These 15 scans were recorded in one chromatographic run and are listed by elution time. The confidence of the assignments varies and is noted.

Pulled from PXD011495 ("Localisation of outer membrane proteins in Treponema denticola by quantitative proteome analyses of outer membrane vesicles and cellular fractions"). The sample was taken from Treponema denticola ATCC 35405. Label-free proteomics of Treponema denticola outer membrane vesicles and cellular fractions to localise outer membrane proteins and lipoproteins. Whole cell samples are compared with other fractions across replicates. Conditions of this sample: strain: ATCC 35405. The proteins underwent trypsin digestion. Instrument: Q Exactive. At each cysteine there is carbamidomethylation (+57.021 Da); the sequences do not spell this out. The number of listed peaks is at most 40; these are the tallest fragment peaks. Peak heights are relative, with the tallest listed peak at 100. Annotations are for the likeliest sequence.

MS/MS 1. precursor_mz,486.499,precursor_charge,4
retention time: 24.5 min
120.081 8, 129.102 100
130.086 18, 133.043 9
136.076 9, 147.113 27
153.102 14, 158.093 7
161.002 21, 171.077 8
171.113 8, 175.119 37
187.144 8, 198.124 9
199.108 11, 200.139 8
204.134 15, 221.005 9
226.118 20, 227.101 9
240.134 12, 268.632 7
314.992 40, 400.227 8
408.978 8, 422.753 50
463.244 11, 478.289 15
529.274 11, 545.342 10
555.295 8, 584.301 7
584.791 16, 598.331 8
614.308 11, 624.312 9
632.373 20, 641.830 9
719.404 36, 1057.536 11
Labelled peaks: b2-H2O++ (120.081) | y1-NH3+ (158.093) | y1+ (175.119) | b2-NH3+ (240.134) | y11++ (529.274) | y5+ (545.342) | b5-H2O+ (555.295) | y12-H2O++ (584.301) | y12-NH3++ (584.791) | y6+ (632.373) | y13++ (641.830) | y7+ (719.404) | y11+ (1057.536)
Interpretation: KQSQTSPQGSGHSSGSILR as its M+1 isotope
Certainty: high
Order not shown by the fragments: K1-S6, P7-Q8, G9-H12, G15-L18

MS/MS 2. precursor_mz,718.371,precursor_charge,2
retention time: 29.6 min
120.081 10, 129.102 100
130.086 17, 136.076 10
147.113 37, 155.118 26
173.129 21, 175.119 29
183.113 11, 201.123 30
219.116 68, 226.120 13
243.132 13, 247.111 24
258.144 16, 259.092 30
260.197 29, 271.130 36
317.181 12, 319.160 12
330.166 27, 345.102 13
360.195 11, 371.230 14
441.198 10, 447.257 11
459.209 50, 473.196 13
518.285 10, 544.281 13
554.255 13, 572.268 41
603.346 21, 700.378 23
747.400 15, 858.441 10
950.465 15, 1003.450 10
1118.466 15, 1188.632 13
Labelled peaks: y1-H2O+ (129.102) | y1-NH3+ (130.086) | y1+ (147.113) | b2-CH4SO+ (183.113) | a2+ (219.116) | b2+ (247.111) | y2-NH3+ (258.144) | b3+ (360.195)
Interpretation: M[Oxidation]VLEENKDLAQK as its M+2 isotope
Certainty: low

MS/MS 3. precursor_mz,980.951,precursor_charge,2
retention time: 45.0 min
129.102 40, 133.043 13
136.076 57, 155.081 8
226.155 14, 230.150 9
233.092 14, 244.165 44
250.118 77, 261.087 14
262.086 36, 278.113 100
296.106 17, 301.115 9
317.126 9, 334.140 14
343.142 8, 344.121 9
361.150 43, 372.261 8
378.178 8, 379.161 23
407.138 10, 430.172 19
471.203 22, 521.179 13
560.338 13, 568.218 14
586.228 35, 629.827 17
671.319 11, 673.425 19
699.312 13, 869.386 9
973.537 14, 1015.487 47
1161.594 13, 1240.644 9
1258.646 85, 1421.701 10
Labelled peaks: y1-H2O+ (129.102) | C(cam) immonium (133.043) | Y immonium (136.076) | internal PG (155.081) | y2-H2O+ (226.155) | internal TK (230.150) | y2+ (244.165) | a2+ (250.118) | b2-NH3+ (261.087) | internal TC (262.086) | b2+ (278.113) | internal GQD (301.115) | internal MGQ (317.126) | internal PGMG (343.142) | b3-H2O+ (361.150) | y3+ (372.261) | b3+ (379.161) | internal PGMGQ (471.203) | b4-H2O+ (521.179) | y5+ (560.338) | internal PGMGQD (586.228) | y12++ (629.827) | y6+ (673.425) | y9+ (973.537) | y11+ (1161.594) | y12-H2O+ (1240.644) | y12+ (1258.646) | y13+ (1421.701)
Interpretation: NYTCYPGMGQDLSTKPK as its M+1 isotope
Certainty: very high
Order not shown by the fragments: N1-Y2, G7-M8, G9-D11, S13-T14, P16-K17

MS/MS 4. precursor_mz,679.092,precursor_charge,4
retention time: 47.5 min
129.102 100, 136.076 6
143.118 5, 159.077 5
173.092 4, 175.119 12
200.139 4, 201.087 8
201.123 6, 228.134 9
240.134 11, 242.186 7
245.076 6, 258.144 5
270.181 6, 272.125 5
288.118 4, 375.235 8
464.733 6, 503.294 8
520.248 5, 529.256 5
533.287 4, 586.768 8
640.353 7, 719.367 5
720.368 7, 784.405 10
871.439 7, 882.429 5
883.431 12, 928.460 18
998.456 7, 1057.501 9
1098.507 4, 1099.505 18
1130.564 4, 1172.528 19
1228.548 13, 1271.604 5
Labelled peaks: y1+ (175.119) | b2+ (242.186) | internal AEA (272.125) | internal SAE (288.118) | y3+ (375.235) | y9++ (464.733) | y4+ (503.294) | y10-H2O++ (520.248) | y10++ (529.256) | y11++ (586.768) | y5+ (640.353) | y7+ (784.405) | y8+ (871.439) | y9+ (928.460) | y10+ (1057.501) | y11+ (1172.528) | y12+ (1271.604)
Interpretation: IKLDEEKNLSAEAVDEGSGSHQSLR as its M+1 isotope
Certainty: high
Order not shown by the fragments: I1-K2, L3-A13, G19-S20, S23-L24

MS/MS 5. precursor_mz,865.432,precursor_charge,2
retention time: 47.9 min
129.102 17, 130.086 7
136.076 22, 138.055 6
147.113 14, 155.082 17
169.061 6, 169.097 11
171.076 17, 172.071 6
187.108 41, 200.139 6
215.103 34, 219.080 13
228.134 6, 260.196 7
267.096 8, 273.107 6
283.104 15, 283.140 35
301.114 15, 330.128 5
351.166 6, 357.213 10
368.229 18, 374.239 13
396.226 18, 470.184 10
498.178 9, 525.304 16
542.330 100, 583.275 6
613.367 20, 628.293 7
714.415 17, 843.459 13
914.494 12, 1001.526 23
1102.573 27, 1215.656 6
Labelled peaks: y1-H2O+ (129.102) | y1-NH3+ (130.086) | y1+ (147.113) | internal AP (169.097) | internal GN (172.071) | a2+ (187.108) | internal NL-CO (200.139) | b2+ (215.103) | internal NL (228.134) | y2+ (260.196) | internal E[Methyl]E (273.107) | internal EGN-H2O (283.104) | internal PAN (283.140) | internal EGN (301.114) | internal E[Methyl]EG (330.128) | y3-NH3+ (357.213) | y3+ (374.239) | internal PANI (396.226) | b5-NH3+ (498.178) | y5-NH3+ (525.304) | y5+ (542.330) | y6+ (613.367) | b6+ (628.293) | y7+ (714.415) | y8+ (843.459) | y9+ (914.494) | y10+ (1001.526) | y11+ (1102.573) | y12+ (1215.656)
Interpretation: AE[Methyl]EGNLTSAETAPANIK
Certainty: high
Order not shown by the fragments: A1-E2, E3-N5, P13-A14

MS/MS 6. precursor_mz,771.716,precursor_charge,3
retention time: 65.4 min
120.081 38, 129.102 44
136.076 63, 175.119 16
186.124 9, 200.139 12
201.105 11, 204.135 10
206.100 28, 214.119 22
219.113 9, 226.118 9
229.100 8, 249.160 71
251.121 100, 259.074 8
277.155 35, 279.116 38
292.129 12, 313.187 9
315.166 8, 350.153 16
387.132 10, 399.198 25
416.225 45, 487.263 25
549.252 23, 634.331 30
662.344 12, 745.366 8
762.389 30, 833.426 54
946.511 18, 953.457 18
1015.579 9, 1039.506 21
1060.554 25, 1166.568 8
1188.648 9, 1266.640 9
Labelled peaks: F immonium (120.081) | y1+ (175.119) | internal FA (219.113) | internal APG (226.118) | a2+ (251.121) | b2+ (279.116) | internal IAQ (313.187) | b3+ (350.153) | y4-NH3+ (399.198) | y4+ (416.225) | y5+ (487.263) | y6+ (634.331) | y7-NH3+ (745.366) | y7+ (762.389) | y8+ (833.426) | y9+ (946.511) | y10+ (1060.554) | y11+ (1188.648)
Interpretation: MFATDSKDDLKNIAQFAPGSR as its M+1 isotope
Certainty: very high
Order not shown by the fragments: M1-F2, T4-L10, P18-S20

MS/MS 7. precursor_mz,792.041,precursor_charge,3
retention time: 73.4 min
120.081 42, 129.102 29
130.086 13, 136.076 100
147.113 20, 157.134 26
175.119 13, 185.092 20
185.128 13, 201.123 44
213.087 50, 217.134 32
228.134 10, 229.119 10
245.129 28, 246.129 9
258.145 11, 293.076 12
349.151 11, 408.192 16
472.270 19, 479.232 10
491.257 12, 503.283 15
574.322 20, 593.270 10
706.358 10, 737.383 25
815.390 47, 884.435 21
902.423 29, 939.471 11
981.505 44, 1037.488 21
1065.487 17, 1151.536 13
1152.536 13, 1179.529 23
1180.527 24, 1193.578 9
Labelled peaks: F immonium (120.081) | y1-H2O+ (129.102) | y1-NH3+ (130.086) | Y immonium (136.076) | y1+ (147.113) | a2+ (157.134) | internal PD-CO (185.092) | b2+ (185.128) | internal PD (213.087) | internal PF-CO (217.134) | internal NL (228.134) | internal PF (245.129) | y2-H2O+ (258.145) | internal YAN (349.151) | internal PFY (408.192) | b4+ (472.270) | internal PFYA (479.232) | y8++ (491.257) | y4+ (503.283) | y5+ (574.322) | internal PFYAN (593.270) | internal PFYANL (706.358) | y6+ (737.383) | b7+ (815.390) | b8+ (902.423) | y8+ (981.505) | a9+ (1037.488) | b9+ (1065.487) | a10+ (1151.536) | a10+ iso1 (1152.536) | b10+ (1179.529) | b10+ iso1 (1180.527) | y10+ (1193.578)
Interpretation: ALMRPMDSYNPDPFYANLEK as its M+2 isotope
Certainty: very high
Order not shown by the fragments: A1-L2, M3-R4, P5-D7, P11-D12, P13-F14, N17-E19

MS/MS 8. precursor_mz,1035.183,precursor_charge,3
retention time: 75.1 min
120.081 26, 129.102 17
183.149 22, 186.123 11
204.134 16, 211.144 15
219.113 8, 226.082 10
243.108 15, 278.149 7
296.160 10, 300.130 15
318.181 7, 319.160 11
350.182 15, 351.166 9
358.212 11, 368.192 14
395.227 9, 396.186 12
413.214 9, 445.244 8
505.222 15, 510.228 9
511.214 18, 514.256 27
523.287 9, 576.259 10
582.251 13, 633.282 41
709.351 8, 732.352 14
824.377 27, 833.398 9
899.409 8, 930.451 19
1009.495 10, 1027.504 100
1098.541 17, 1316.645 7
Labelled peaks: F immonium (120.081) | y1-H2O+ (129.102) | internal PI-CO (183.149) | y2-H2O+ (186.123) | y2+ (204.134) | internal PI (211.144) | internal FA (219.113) | b2-NH3+ (226.082) | b2+ (243.108) | internal PPT-H2O (278.149) | internal PPT (296.160) | b3+ (300.130) | internal AVF (318.181) | y3+ (319.160) | internal PIF (358.212) | internal PPTV (395.227) | b4-NH3+ (396.186) | b4+ (413.214) | internal PIFS (445.244) | y5+ (505.222) | b5-H2O+ (510.228) | b5-NH3+ (511.214) | y11++ (514.256) | internal PPTVGA (523.287) | y6+ (576.259) | b6-NH3+ (582.251) | y7+ (633.282) | y8+ (732.352) | y9+ (833.398) | y10+ (930.451) | y11-H2O+ (1009.495) | y11+ (1027.504) | y12+ (1098.541) | y14+ (1316.645)
Interpretation: QNGIDAEGKPIFSSTAAVFAAPPTVGAGEDGK as its M+1 isotope
Certainty: high
Order not shown by the fragments: Q1-N2, D5-V18, F19-A20, G28-E29, G31-K32

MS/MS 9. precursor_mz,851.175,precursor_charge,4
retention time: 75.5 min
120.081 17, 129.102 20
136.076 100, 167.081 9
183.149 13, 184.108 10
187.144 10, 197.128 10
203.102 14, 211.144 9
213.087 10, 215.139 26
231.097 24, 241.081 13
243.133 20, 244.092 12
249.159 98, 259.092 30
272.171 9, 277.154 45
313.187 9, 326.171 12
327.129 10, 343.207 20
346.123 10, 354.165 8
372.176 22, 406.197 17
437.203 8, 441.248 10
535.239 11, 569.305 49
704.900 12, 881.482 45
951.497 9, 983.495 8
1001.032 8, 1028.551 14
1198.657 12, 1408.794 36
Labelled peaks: F immonium (120.081) | Y immonium (136.076) | internal PL-CO (183.149) | internal LT-CO (187.144) | internal LT-H2O (197.128) | internal TE-CO (203.102) | internal PL (211.144) | internal TE-H2O (213.087) | internal LT (215.139) | internal TE (231.097) | internal EE-H2O (241.081) | internal LE (243.133) | internal DQ (244.092) | a2+ (249.159) | internal EE (259.092) | y2+ (272.171) | b2+ (277.154) | internal PSK (313.187) | y3+ (343.207) | internal TED (346.123) | internal LEE-H2O (354.165) | internal LEE (372.176) | b3+ (406.197) | y8++ (441.248) | b4+ (535.239) | y5+ (569.305) | y13++ (704.900) | y8+ (881.482) | y18-CH4SO++ (951.497) | y18++ (983.495) | y9+ (1028.551) | y11+ (1198.657) | y13+ (1408.794)
Interpretation: YLEELTEDQTLVM[Oxidation]ESGHPLGLFPSKPEAPR as its M+2 isotope
Certainty: high
Order not shown by the fragments: Y1-L2, L5-V12, M13-H17, P18-L19, G20-L21, P23-K25, P26-E27, P29-R30

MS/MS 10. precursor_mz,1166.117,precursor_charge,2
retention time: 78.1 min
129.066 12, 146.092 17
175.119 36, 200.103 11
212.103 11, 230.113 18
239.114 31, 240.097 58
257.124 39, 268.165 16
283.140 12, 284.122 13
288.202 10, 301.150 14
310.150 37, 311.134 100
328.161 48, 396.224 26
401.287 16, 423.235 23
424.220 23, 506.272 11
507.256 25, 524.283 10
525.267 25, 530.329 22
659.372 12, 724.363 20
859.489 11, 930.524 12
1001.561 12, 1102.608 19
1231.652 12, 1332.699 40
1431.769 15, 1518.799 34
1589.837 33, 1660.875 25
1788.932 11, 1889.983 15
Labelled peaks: y1+ (175.119) | internal QA (200.103) | internal TQ-H2O (212.103) | internal TQ (230.113) | b2-H2O+ (239.114) | b2-NH3+ (240.097) | b2+ (257.124) | internal TQA-H2O (283.140) | y2+ (288.202) | internal TQA (301.150) | b3-H2O+ (310.150) | b3-NH3+ (311.134) | b3+ (328.161) | y3+ (401.287) | b4-H2O+ (423.235) | b4-NH3+ (424.220) | b5-H2O+ (524.283) | b5-NH3+ (525.267) | y4+ (530.329) | y5+ (659.372) | b7-NH3+ (724.363) | y7+ (859.489) | y8+ (930.524) | y9+ (1001.561) | y10+ (1102.608) | y11+ (1231.652) | y12+ (1332.699) | y13+ (1431.769) | y14+ (1518.799) | y15+ (1589.837) | y16+ (1660.875) | y17+ (1788.932) | y18+ (1889.983)
Interpretation: QQALTQAASVTETAATVEEIIR as its M+1 isotope
Certainty: very high
Order not shown by the fragments: T16-V17

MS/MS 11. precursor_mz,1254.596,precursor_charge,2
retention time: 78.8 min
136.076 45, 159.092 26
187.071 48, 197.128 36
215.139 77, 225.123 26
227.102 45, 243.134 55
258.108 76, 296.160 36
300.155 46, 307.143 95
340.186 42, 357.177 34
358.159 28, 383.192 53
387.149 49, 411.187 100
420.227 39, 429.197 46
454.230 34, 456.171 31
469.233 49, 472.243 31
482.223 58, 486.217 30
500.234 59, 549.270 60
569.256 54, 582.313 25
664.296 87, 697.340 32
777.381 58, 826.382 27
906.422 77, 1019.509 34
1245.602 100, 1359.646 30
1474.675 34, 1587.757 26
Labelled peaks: Y immonium (136.076) | internal AD (187.071) | a2+ (215.139) | b2-H2O+ (225.123) | internal PE (227.102) | b2+ (243.134) | internal ADA (258.108) | b3-H2O+ (296.160) | internal IAD (300.155) | y2+ (307.143) | internal PEI (340.186) | internal ADAV (357.177) | internal EID (358.159) | b4-H2O+ (411.187) | y3+ (420.227) | b4+ (429.197) | internal NPEI (454.230) | internal DNPE (456.171) | a5+ (472.243) | b5-H2O+ (482.223) | b5+ (500.234) | y4+ (549.270) | internal PEIEI (582.313) | y5+ (664.296) | internal PEIEID (697.340) | y6+ (777.381) | y7+ (906.422) | y8+ (1019.509) | y10+ (1245.602) | b13+ (1359.646) | y12+ (1474.675) | y13+ (1587.757)
Interpretation: EIADAVSAYIDNPEIEIDELCK as its M+1 isotope
Certainty: very high
Order not shown by the fragments: E1-I2, A3-D4, V6-Y9, D11-N12, C21-K22

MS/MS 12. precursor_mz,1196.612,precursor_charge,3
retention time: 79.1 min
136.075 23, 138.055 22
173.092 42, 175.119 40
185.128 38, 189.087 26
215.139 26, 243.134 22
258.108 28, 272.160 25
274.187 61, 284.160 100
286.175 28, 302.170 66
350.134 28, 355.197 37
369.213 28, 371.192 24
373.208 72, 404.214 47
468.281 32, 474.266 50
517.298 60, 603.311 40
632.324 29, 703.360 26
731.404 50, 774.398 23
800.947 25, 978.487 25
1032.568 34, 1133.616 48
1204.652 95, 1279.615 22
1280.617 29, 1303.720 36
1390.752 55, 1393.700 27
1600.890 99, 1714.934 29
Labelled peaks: internal AT (173.092) | y1+ (175.119) | internal LA (185.128) | b2+ (189.087) | internal TI (215.139) | internal LE (243.134) | internal EQ (258.108) | internal SLA (272.160) | y2+ (274.187) | b3-H2O+ (284.160) | b3+ (302.170) | b4-H2O+ (355.197) | internal LEQ (371.192) | b4+ (373.208) | b5-H2O+ (468.281) | y4+ (474.266) | y5+ (603.311) | y6+ (731.404) | y15++ (800.947) | y9+ (1032.568) | y10+ (1133.616) | y11+ (1204.652) | y12+ (1303.720) | y13+ (1390.752) | y15+ (1600.890) | y16+ (1714.934)
Interpretation: TSLALEQWDVELNSSAQNPLSVATSTIKEAEVR as its M+1 isotope
Certainty: high
Order not shown by the fragments: T1-S2, L5-Q17, P19-L20, S25-I27, A30-E31

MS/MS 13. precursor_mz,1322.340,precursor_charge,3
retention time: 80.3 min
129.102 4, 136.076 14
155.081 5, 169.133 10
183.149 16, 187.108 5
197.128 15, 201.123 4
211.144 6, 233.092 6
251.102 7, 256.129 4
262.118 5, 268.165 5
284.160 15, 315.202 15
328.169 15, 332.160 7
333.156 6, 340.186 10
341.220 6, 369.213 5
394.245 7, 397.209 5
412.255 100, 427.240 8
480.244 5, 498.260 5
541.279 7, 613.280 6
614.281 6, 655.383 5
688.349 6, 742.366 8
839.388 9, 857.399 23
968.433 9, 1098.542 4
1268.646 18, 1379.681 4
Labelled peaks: y1-H2O+ (129.102) | Y immonium (136.076) | internal GP (155.081) | internal PV-CO (169.133) | internal PI-CO (183.149) | internal SV (187.108) | internal PV (197.128) | y2-NH3+ (201.123) | internal PI (211.144) | b2-H2O+ (233.092) | b2+ (251.102) | internal TGP (256.129) | internal NF (262.118) | internal GPI (268.165) | y3+ (315.202) | internal PVM (328.169) | b3-H2O+ (332.160) | internal NFA (333.156) | internal PIE (340.186) | internal VAGL (341.220) | internal TGPI (369.213) | y4-H2O+ (394.245) | internal GPIE (397.209) | y4+ (412.255) | internal PVMV (427.240) | internal PVMVN (541.279) | internal PIESAD (613.280) | internal PSLSND (614.281) | y6+ (655.383) | internal PVMVNF (688.349) | y12+ (1268.646) | y13-NH3+ (1379.681)
Interpretation: YSVTGPIESADVAGLPVMVNFAAYLQPSLSNDKDPPAK as its M+3 isotope
Certainty: low

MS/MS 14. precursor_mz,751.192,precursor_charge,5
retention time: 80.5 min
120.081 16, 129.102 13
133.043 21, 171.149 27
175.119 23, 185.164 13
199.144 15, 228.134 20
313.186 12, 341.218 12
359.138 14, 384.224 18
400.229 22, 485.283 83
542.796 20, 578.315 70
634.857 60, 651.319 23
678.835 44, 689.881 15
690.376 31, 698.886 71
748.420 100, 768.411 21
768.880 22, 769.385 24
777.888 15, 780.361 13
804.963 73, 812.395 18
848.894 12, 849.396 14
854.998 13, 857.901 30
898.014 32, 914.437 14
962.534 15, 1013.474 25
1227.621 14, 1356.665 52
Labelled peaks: C(cam) immonium (133.043) | a2+ (171.149) | y1+ (175.119) | b2+ (199.144) | internal VQ (228.134) | b3+ (313.186) | internal IVQ (341.218) | internal PTC (359.138) | b4+ (384.224) | y4+ (400.229) | y10++ (485.283) | y11++ (542.796) | y12++ (578.315) | y13++ (634.857) | b13++ (678.835) | y14-H2O++ (689.881) | y14-NH3++ (690.376) | y14++ (698.886) | y8-NH3+ (768.411) | b15-H2O++ (768.880) | b15-H2O++ iso1 (769.385) | b15++ (777.888) | y16++ (804.963) | b16-H2O++ (848.894) | b16-NH3++ (849.396) | b16++ (857.901) | y18++ (898.014) | b17++ (914.437) | y19++ (962.534) | b19-H2O++ (1013.474) | b12+ (1227.621) | b13+ (1356.665)
Interpretation: VVNAVGAHHNDIEPTCIESVIVQIADAISAARPGAR as its M+1 isotope
Certainty: very high
Order not shown by the fragments: V5-I12, P14-T15, S19-V20, I21-V22, A27-R32, P33-A35

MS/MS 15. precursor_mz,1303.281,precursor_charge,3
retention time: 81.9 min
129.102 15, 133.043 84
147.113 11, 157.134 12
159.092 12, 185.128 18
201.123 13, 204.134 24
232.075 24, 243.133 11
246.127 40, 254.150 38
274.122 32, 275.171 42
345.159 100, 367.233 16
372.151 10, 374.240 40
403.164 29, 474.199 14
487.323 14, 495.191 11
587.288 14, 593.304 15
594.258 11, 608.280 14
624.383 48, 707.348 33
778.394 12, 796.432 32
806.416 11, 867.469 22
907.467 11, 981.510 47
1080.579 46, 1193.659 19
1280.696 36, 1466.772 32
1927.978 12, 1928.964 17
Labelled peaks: y1-H2O+ (129.102) | C(cam) immonium (133.043) | y1+ (147.113) | a2+ (157.134) | W immonium (159.092) | b2+ (185.128) | internal VT (201.123) | y2+ (204.134) | internal AC (232.075) | internal LE (243.133) | internal CL-CO (246.127) | internal CL (274.122) | y3+ (275.171) | b3+ (345.159) | internal NGEA (372.151) | y4+ (374.240) | internal CLE (403.164) | internal ACLE (474.199) | y5+ (487.323) | b5+ (587.288) | y6+ (624.383) | y8+ (796.432) | y9+ (867.469) | y10+ (981.510) | y11+ (1080.579) | y12+ (1193.659) | y13+ (1280.696) | y14+ (1466.772) | y18+ (1927.978)
Interpretation: LACLENGEACMSASSGIGAVTSCIWSIVNAGDHIVAGK as its M+2 isotope
Certainty: low
Runners-up: LACLEN[Deamidated]GEACMSASSGIGAVTSCIWSIVNAGDHIVAGK as its M+1 isotope (low)
The extra dalton could be deamidation or an isotope peak.